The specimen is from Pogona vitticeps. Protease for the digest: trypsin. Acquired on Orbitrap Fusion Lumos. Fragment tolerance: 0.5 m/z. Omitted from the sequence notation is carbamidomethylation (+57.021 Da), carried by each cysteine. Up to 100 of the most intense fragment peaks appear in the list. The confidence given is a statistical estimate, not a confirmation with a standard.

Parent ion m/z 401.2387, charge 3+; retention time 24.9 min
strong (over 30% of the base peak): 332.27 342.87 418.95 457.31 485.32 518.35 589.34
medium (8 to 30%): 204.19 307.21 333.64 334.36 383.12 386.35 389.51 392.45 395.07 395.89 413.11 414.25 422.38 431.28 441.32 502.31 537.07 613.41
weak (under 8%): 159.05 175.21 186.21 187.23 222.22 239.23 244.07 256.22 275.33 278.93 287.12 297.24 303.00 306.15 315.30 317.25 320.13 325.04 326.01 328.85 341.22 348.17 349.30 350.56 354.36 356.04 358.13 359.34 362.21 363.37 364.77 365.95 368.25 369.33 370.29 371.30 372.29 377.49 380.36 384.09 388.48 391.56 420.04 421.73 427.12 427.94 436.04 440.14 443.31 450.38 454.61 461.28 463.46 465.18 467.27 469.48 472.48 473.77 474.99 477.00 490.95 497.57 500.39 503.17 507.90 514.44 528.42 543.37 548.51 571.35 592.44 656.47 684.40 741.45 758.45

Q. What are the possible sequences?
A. {"VRGTAKASVGAGK": 0.99}

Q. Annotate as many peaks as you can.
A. {"y(2)": 204.19, "b(2)": 256.22, "b(6)^2": 307.21, "y(4)": 332.27, "b(11)^3 or b(7)-H2O^2": 333.64, "b(7)^2": 342.87, "y(9)^2": 395.07, "b(4)": 414.25, "y(5)": 431.28, "a(5)": 457.31, "b(5)": 485.32, "y(6)": 518.35, "y(7)": 589.34, "b(6)": 613.41, "b(7)": 684.40}

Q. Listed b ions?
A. b2, b4, b5, b6 and b7.

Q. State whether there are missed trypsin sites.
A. Missed cleavage count: 2; located after R2 and K6.

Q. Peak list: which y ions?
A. y2, y4, y5, y6, y7 and y9.

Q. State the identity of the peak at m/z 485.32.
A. m/z 485.32 is b(5): the first 5 residues (VRGTA), charge 1+.